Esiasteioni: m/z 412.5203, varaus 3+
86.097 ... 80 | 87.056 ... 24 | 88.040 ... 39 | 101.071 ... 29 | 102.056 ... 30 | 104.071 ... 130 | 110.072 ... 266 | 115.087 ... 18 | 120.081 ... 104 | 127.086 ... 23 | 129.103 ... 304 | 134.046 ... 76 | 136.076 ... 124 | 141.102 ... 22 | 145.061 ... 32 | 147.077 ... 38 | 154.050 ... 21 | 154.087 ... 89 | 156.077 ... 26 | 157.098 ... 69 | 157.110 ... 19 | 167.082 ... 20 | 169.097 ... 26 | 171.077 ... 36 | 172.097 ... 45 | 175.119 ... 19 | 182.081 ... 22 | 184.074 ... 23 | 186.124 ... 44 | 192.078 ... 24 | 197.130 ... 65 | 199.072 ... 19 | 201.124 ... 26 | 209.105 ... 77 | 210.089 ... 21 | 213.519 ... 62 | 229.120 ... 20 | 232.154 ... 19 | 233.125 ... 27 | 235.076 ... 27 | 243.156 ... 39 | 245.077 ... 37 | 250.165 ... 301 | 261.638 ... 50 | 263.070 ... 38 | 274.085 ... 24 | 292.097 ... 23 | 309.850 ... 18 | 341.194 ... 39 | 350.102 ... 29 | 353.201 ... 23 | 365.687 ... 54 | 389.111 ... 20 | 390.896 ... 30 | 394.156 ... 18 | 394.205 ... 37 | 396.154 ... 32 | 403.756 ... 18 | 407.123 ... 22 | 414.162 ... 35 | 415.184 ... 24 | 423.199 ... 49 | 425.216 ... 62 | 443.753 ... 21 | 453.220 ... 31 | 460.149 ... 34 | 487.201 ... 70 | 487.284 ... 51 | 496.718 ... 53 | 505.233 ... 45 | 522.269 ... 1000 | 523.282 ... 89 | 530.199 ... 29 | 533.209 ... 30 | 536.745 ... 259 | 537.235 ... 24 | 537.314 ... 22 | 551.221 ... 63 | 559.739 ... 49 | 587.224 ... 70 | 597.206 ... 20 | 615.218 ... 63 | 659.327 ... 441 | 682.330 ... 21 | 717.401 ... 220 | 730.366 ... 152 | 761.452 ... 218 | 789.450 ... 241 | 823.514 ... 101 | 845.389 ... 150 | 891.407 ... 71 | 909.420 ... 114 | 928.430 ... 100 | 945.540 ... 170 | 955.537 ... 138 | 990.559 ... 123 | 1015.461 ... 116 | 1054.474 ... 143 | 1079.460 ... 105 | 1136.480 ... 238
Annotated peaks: 182.081 y1 +Y, 425.216 y3 +SR, 522.269 y4 +P, 261.638 y4 2+, 659.327 y5 +H, 730.366 y6 +A, 365.687 y6 2+, 845.389 y7 +D, 423.199 y7 2+, 496.718 y8 2+ +M(ox), 1079.460 y9 +S, 1136.480 y10 +G, 157.098 b2 +VG, 1054.474 b10, 928.430 y8-CH4SO, 1015.461 y9-CH4SO, 559.739 y10-H2O 2+, 129.103 a2, 145.061 GS internal, 209.105 AH internal, 235.076 SM(ox) internal, 263.070 M(ox)D internal, 274.085 GSM(ox)-H2O internal, 292.097 GSM(ox) internal, 341.194 PSR internal, 350.102 SM(ox)D internal, 407.123 GSM(ox)D internal, 88.040 D immonium, 110.072 H immonium, 136.076 Y immonium
Suggested sequence: VGSM(ox)DAHPSRY (prob. 99%)
Modifications: oxidation on M4
Calculated mass: 1234.5401 Da
Mass error: -0.8 ppm
Bond coverage: 9 of 10
Neutral mass: 1234.539 Da
Stretches of unproven order: S9-R10

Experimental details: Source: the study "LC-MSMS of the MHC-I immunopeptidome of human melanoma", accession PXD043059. The sample analysed here came from Homo sapiens. Sample details: extract: MHC class I immunoprecipitated peptides. These peptides were analyzed without prior protease digestion. Instrument: orbitrap.